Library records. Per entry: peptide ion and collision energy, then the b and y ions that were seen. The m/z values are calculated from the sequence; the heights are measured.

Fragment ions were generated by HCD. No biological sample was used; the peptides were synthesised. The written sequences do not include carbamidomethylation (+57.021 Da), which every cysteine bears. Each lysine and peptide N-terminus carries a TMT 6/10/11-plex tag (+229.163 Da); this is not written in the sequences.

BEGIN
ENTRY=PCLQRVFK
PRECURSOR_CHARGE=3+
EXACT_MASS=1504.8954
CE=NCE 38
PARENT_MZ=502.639
262.18 (20) = y2++
376.28 (999) = y1+
389.76 (60) = y4++
442.75 (290) = b5++
453.79 (50) = y5++
487.25 (519) = b2+
492.29 (40) = b6++
510.33 (40) = y6++
523.34 (869) = y2+
565.82 (50) = b7++
590.35 (80) = y7++
600.34 (380) = b3+
622.41 (430) = y3+
728.40 (140) = b4+
1019.66 (20) = y6+
END

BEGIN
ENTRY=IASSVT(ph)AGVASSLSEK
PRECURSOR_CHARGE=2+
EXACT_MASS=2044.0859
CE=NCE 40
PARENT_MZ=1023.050
343.25 (679) = b1+
376.28 (999) = y1+
414.29 (340) = b2+
501.32 (210) = b3+
505.32 (100) = y2+
588.36 (360) = b4+
589.33 (150) = y10++
592.35 (260) = y3+
687.42 (190) = b5+
705.43 (100) = y4+
792.47 (160) = y5+
879.50 (110) = y6+
950.54 (190) = y7+
1106.63 (110) = y9+
1177.66 (140) = y10+
END

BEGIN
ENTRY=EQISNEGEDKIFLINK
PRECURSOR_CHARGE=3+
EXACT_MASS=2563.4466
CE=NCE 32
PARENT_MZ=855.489
359.21 (200) = b1+
376.28 (160) = y1+
487.27 (190) = b2+
490.32 (300) = y2+
600.36 (160) = b3+
603.40 (230) = y3+
667.45 (999) = y7++
687.39 (70) = b4+
716.49 (190) = y4+
724.97 (160) = y8++
789.49 (30) = y9++
794.91 (330) = b10++
801.43 (60) = b5+
818.00 (230) = y10++
851.46 (380) = b11++
863.56 (260) = y5+
882.52 (50) = y11++
924.99 (260) = b12++
930.47 (120) = b6+
939.54 (60) = y12++
976.64 (80) = y6+
981.53 (240) = b13++
983.06 (210) = y13++
1038.07 (150) = b14++
1039.60 (90) = y14++
1095.10 (110) = b15++
1103.63 (110) = y15++
1116.54 (60) = b8+
1231.56 (260) = b9+
END